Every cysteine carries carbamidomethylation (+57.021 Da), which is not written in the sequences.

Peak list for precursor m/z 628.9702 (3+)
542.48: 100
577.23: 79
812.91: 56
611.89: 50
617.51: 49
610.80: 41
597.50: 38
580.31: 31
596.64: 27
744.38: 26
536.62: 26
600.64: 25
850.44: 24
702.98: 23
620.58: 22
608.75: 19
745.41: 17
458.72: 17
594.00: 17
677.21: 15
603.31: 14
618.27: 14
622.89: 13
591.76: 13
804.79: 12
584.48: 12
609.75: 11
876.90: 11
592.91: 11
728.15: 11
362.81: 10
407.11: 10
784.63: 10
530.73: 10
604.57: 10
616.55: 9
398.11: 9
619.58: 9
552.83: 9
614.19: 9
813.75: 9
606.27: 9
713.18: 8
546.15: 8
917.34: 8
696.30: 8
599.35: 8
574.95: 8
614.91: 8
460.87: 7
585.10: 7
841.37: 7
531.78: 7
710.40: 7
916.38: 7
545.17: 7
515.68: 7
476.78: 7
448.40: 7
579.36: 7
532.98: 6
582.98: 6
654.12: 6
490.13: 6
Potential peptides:
- FIHDSQIQANFEHGKN | 99%
Mods: none
Molecular formula: C83H121N25O26
Calculated monoisotopic mass: 1883.8915 Da
Mass error: -1.4 ppm
Share of listed intensity explained: 27%
Cleavages seen: 7 of 15
Order not fixed by the main ion series: I2-H3, D4-Q6, A9-H13, G14-K15
Identified fragments:
398.11	b3
458.72	y8²⁺
542.48	y14³⁺ or b14³⁺
579.36	y10²⁺
580.31	y15³⁺
710.40	b6-H2O
728.15	b6
744.38	y13²⁺
784.63	b13²⁺
812.91	y14²⁺ or b14²⁺
841.37	b7
876.90	b15²⁺
916.38	y8

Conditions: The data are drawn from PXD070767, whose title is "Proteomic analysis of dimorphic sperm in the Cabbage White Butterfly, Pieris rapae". organism=Pieris rapae rapae. Conditions of this sample: health: wild-caught adult male. Digested with trypsin. Recorded with CID fragmentation (instrument: Orbitrap Fusion Lumos). Fragment m/z values are accurate only to about 0.5.